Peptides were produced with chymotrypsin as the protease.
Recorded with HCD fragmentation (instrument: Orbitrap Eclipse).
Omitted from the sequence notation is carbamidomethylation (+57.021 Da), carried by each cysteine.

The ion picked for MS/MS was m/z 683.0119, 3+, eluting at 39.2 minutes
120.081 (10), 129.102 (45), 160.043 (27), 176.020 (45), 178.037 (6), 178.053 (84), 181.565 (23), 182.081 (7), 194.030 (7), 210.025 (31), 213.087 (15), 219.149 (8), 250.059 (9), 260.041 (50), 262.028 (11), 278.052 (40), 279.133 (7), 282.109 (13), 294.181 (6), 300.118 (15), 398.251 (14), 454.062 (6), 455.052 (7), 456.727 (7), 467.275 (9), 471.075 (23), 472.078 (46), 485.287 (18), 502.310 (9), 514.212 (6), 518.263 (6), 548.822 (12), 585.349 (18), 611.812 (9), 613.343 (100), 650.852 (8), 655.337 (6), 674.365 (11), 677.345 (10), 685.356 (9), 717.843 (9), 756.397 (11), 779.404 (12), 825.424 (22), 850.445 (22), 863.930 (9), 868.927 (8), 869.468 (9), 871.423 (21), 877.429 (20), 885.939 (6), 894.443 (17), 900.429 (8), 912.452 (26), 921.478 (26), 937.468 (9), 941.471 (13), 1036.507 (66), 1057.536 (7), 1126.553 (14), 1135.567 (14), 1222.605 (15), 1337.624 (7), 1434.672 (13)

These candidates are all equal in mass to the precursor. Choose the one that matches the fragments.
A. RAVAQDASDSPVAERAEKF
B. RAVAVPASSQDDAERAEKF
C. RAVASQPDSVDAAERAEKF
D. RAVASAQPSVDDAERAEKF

Best fit: C

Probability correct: 0.99
Ion assignments: 120.081 -> Imm-F | 213.087 -> PD internal | 282.109 -> PDS-H2O internal | 294.181 -> y2 | 300.118 -> PDS internal | 398.251 -> b4 | 456.727 -> b9++ | 467.275 -> b5-H2O | 485.287 -> b5 | 514.212 -> PDSVD internal | 585.349 -> a6 | 611.812 -> y11++ | 613.343 -> b6 | 677.345 -> parent-NH3+++ | 717.843 -> y13++ | 779.404 -> y6 | 825.424 -> b8 | 850.445 -> y7 | 868.927 -> b17-NH3++ | 877.429 -> b17++ | 894.443 -> b9-H2O | 912.452 -> b9 | 921.478 -> y8 | 937.468 -> y18-NH3++ | 941.471 -> b18++ | 1036.507 -> y9 | 1126.553 -> b11 | 1135.567 -> y10 | 1222.605 -> y11 | 1337.624 -> y12 | 1434.672 -> y13